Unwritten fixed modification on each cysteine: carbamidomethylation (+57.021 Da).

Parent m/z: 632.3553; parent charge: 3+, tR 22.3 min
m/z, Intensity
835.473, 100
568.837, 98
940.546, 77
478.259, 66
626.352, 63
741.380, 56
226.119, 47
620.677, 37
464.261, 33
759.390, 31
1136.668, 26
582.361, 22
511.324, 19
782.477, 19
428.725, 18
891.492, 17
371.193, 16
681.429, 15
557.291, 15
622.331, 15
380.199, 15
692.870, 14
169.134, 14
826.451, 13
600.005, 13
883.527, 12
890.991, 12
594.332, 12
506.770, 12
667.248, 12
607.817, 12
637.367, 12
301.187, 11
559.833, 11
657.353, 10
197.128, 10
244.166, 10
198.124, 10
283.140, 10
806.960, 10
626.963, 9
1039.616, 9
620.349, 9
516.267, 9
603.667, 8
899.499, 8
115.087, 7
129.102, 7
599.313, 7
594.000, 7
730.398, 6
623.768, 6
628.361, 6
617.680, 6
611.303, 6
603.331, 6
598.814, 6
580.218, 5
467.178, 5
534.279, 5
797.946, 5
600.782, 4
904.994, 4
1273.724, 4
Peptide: PQGPNKHPVGTTVAPLGPK 99%
Elemental formula: C85H139N25O24
Precursor mass error: +0.8 ppm
Backbone bonds with an ion: 14 of 18
Measured neutral mass: 1894.044 Da
Order taken from the database: P4-K6, P15-L16, P18-K19
Assigned peaks: 835.473 -> y17^2+ | 568.837 -> y12^2+ | 940.546 -> y10 | 478.259 -> b9^2+ | 626.352 -> prec-H2O^3+ | 741.380 -> b7-H2O | 226.119 -> b2 | 759.390 -> b7 | 1136.668 -> y12 | 582.361 -> y6 | 511.324 -> y5 | 782.477 -> y8 | 428.725 -> b8^2+ | 891.492 -> y18-NH3^2+ 13C | 371.193 -> b7-H2O^2+ | 681.429 -> y7 | 557.291 -> b11^2+ | 622.331 -> b6 | 692.870 -> b14^2+ | 169.134 -> int(PV-CO) | 826.451 -> b17^2+ | 600.005 -> y18^3+ | 883.527 -> y9 | 890.991 -> y18-NH3^2+ | 594.332 -> a6 | 506.770 -> b10^2+ | 607.817 -> b12^2+ | 637.367 -> y13^2+ | 301.187 -> y3 | 559.833 -> y12-H2O^2+ | 657.353 -> b13^2+ | 197.128 -> int(PV) | 244.166 -> y2 | 198.124 -> a2 | 283.140 -> b3 | 806.960 -> y16^2+ | 1039.616 -> y11 | 899.499 -> y18^2+ | 129.102 -> y1-H2O | 599.313 -> b12-H2O^2+ 13C | 628.361 -> y13-H2O^2+ | 598.814 -> b12-H2O^2+ | 797.946 -> b16^2+ | 1273.724 -> y13

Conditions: Sample details: run type: standard. MS2 fragmentation method: HCD. Sample: chemically synthesised peptides.